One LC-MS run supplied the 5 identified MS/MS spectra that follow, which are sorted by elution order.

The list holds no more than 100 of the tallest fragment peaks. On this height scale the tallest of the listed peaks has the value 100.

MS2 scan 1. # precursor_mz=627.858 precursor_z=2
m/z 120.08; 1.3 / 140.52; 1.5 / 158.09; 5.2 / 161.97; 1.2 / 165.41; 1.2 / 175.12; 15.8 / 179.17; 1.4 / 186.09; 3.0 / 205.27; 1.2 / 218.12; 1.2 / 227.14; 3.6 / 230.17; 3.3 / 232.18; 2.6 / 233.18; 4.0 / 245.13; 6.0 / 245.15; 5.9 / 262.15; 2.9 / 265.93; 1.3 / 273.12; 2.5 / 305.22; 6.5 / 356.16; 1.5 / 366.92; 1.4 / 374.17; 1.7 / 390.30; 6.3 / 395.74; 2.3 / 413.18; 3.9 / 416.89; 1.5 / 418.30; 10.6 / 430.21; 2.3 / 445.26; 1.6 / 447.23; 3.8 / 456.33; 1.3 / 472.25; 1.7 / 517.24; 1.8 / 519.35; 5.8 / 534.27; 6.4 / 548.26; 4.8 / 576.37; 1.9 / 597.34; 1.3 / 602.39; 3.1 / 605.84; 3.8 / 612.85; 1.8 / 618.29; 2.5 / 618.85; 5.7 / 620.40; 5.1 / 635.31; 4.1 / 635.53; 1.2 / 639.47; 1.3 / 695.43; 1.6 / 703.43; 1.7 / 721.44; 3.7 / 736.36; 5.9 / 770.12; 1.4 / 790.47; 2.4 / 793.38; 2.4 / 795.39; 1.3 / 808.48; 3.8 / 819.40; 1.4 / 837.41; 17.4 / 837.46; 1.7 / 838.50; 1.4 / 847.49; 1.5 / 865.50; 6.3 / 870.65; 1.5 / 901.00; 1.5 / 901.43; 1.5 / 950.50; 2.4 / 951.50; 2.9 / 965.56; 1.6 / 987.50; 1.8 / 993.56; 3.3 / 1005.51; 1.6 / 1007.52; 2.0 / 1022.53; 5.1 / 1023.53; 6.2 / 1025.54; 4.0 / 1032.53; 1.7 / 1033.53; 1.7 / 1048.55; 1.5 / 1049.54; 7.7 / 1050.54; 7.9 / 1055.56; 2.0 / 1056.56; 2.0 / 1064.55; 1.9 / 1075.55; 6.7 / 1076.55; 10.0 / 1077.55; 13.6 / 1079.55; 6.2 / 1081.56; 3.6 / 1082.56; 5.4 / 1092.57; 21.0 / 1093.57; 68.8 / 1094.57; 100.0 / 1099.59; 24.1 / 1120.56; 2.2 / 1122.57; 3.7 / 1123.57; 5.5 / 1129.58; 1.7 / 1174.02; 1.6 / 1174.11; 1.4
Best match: [TMTpro]-LTTTSGQSR (confidence 99%)
Theoretical neutral mass: 1253.6900 Da | Share of listed intensity explained: 27% | Protein match: Liprin-alpha-2 (Ppfia2, Q8BSS9) | Location: 1225-1233 | Neutral mass: 1253.701 Da
What each peak is: 175.12 is y1 | 262.15 is y2 | 447.23 is y4 | 534.27 is y5 | 635.31 is y6 | 736.36 is y7 | 837.41 is y8 | 418.30 is b1 | 519.35 is b2 | 620.40 is b3 | 721.44 is b4 | 808.48 is b5 | 865.50 is b6 | 993.56 is b7 | 158.09 is y1-NH3 | 245.13 is y2-NH3 | 430.21 is y4-NH3 | 517.24 is y5-NH3 | 618.29 is y6-NH3 | 819.40 is y8-H2O | 602.39 is b3-H2O | 703.43 is b4-H2O | 790.47 is b5-H2O | 847.49 is b6-H2O | 390.30 is a1 | 965.56 is a7 | 618.85 is parent-H2O++ | 273.12 is int(SGQ) | 374.17 is int(TSGQ) | 305.22 is cleaved tag

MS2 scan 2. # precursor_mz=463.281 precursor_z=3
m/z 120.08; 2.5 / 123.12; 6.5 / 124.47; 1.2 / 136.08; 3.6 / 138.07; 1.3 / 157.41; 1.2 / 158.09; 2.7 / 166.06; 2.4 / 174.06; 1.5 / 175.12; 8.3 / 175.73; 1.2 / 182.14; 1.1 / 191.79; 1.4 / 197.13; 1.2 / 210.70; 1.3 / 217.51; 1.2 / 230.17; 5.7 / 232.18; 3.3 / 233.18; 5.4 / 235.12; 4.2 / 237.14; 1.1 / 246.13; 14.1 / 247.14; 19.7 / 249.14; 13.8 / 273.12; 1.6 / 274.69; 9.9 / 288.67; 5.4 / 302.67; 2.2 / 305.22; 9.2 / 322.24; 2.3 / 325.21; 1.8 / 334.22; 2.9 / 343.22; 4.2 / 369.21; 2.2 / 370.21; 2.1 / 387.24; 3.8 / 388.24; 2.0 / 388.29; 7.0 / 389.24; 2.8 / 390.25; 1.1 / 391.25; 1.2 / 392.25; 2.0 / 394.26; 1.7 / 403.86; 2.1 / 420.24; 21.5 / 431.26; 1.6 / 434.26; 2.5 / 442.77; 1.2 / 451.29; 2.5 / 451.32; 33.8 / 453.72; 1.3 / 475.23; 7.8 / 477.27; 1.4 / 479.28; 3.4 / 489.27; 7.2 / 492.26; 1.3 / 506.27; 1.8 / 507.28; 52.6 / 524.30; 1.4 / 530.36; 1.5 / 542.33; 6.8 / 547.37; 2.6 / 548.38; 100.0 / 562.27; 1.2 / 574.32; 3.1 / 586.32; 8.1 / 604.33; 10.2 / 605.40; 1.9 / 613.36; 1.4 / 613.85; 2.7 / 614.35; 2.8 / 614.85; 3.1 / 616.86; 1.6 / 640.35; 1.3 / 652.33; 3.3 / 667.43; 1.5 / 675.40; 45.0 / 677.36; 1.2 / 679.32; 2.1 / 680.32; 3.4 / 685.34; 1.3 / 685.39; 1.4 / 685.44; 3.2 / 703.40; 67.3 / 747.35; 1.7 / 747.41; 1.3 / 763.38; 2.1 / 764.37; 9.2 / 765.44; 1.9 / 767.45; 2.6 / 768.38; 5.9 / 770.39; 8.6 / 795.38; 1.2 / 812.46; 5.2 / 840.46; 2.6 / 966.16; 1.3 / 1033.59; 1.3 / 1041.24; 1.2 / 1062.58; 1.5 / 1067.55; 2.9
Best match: [TMTpro]-DSPVHPK[TMTpro] (confidence 98%)
Theoretical neutral mass: 1386.8116 Da | Share of listed intensity explained: 62% | Protein match: Jouberin (Ahi1, Q8K3E5) | Location: 180-186 | Neutral mass: 1386.821 Da
What each peak is: 451.32 is y1 | 548.38 is y2 | 274.69 is y2++ | 685.44 is y3 | 343.22 is y3++ | 420.24 is b1 | 507.28 is b2 | 604.33 is b3 | 703.40 is b4 | 840.46 is b5 | 530.36 is y2-H2O | 667.43 is y3-H2O | 489.27 is b2-H2O | 586.32 is b3-H2O | 685.39 is b4-H2O | 392.25 is a1 | 479.28 is a2 | 675.40 is a4 | 812.46 is a5 | 197.13 is int(PV) | 235.12 is int(HP) | 237.14 is int(VH) | 305.22 is cleaved tag

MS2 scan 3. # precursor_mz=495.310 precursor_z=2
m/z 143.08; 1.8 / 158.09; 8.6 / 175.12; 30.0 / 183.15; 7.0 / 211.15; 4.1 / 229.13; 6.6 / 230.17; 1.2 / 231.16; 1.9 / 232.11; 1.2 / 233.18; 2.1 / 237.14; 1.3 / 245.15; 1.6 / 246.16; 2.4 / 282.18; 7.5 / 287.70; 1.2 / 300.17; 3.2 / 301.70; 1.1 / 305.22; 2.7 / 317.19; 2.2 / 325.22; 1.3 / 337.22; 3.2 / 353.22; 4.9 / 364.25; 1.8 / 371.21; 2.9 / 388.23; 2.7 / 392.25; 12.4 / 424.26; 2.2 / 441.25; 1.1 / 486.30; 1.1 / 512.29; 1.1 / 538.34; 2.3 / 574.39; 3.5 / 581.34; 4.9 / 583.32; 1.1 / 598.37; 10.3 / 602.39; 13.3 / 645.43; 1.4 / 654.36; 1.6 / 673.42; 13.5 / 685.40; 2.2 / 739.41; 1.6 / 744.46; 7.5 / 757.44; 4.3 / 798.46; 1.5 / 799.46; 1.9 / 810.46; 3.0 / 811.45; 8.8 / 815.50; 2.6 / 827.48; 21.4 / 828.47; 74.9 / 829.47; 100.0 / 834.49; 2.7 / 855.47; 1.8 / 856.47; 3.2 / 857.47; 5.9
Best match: [TMTpro]-SPIAAAR (confidence 99%)
Theoretical neutral mass: 988.5990 Da | Share of listed intensity explained: 35% | Protein match: SH3 and multiple ankyrin repeat domains protein 3 (Shank3, Q4ACU6) | Location: 1529-1535 | Neutral mass: 988.605 Da
What each peak is: 175.12 is y1 | 246.16 is y2 | 317.19 is y3 | 388.23 is y4 | 598.37 is y6 | 392.25 is b1 | 602.39 is b3 | 673.42 is b4 | 744.46 is b5 | 815.50 is b6 | 158.09 is y1-NH3 | 229.13 is y2-NH3 | 300.17 is y3-NH3 | 371.21 is y4-NH3 | 581.34 is y6-NH3 | 364.25 is a1 | 574.39 is a3 | 645.43 is a4 | 486.30 is parent-H2O++ | 282.18 is int(PIA) | 353.22 is int(PIAA) | 424.26 is int(PIAAA) | 305.22 is cleaved tag

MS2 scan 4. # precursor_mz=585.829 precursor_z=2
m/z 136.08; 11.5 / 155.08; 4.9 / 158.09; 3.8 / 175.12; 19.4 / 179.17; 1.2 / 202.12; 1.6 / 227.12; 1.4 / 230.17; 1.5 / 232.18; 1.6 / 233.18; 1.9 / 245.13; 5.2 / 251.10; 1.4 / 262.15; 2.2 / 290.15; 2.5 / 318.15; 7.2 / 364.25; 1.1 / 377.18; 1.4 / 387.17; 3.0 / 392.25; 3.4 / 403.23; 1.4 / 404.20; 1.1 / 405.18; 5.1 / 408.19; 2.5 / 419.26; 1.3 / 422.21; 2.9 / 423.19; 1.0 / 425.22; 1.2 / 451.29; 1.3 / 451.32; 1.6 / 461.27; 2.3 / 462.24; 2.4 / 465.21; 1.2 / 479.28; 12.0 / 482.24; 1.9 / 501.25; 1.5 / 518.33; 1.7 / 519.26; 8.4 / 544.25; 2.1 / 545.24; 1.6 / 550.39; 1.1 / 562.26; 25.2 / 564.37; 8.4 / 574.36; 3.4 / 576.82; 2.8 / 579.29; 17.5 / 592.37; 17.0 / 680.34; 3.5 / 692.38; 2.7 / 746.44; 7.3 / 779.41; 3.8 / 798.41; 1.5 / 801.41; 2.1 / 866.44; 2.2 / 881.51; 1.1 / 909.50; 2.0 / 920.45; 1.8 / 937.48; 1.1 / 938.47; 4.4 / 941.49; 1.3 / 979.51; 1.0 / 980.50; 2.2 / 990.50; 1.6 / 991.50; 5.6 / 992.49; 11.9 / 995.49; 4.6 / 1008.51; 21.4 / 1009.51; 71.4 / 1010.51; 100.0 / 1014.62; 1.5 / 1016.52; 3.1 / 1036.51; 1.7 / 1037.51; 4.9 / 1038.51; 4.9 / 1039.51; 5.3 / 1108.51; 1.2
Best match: [TMTpro]-SSIPGYSR (confidence 99%)
Theoretical neutral mass: 1169.6365 Da | Share of listed intensity explained: 36% | Neutral mass: 1169.643 Da
What each peak is: 175.12 is y1 | 262.15 is y2 | 425.22 is y3 | 482.24 is y4 | 579.29 is y5 | 290.15 is y5++ | 692.38 is y6 | 779.41 is y7 | 392.25 is b1 | 479.28 is b2 | 592.37 is b3 | 746.44 is b5 | 909.50 is b6 | 158.09 is y1-NH3 | 245.13 is y2-NH3 | 408.19 is y3-NH3 | 465.21 is y4-NH3 | 562.26 is y5-NH3 | 461.27 is b2-H2O | 574.36 is b3-H2O | 364.25 is a1 | 451.29 is a2 | 564.37 is a3 | 881.51 is a6 | 576.82 is parent-H2O++ | 318.15 is int(PGY) | 405.18 is int(PGYS) | 136.08 is immonium Y

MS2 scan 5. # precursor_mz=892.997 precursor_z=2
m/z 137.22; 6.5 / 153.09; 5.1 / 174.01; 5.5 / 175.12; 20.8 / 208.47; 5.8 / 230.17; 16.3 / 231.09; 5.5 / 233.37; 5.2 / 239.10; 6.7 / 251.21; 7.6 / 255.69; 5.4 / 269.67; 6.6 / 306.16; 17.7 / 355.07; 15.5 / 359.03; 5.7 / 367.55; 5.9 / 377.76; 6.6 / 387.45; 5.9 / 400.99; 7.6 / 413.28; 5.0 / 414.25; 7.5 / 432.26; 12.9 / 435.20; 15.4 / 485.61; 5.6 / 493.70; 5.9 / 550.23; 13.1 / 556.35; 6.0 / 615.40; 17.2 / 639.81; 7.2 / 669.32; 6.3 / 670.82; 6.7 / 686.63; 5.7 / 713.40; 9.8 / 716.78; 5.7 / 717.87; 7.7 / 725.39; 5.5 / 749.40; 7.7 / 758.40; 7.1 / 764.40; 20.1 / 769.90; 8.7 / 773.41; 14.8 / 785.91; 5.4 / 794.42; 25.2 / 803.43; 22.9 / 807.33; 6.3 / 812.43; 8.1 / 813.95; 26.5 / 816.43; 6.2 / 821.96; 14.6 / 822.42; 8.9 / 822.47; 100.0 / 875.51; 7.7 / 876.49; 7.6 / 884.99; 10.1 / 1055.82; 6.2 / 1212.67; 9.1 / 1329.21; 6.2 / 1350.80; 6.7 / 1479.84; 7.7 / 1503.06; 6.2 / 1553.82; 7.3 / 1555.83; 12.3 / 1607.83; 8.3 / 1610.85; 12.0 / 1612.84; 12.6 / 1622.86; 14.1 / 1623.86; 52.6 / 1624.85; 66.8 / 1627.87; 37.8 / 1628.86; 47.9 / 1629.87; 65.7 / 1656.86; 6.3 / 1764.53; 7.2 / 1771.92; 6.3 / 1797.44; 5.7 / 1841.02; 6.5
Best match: [TMTpro]-QK[TMTpro]LQEDEMR (confidence 90%)
Theoretical neutral mass: 1783.9748 Da | Share of listed intensity explained: 9% | Protein match: UBX domain-containing protein 1 (Ubxn1, Q922Y1) | Location: 136-144 | Neutral mass: 1783.979 Da
What each peak is: 175.12 is y1 | 306.16 is y2 | 435.20 is y3 | 550.23 is y4 | 807.33 is y6 | 1350.80 is b6 | 1479.84 is b7

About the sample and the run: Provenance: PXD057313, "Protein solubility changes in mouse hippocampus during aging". The sample derives from Mus musculus. Hippocampal tissue fractions run on short gels, in-gel trypsin digestion, TMT18-plex labelling, pooled, basic pH RP fractionation, nano C18 90 min gradient LC-MS/MS on Orbitrap Exploris 480, data-dependent HCD. Sample conditions: run type: fraction series; material: hippocampus; fraction: 40. Proteins were digested with trypsin. Spectra were recorded on Orbitrap Exploris 480 using HCD fragmentation.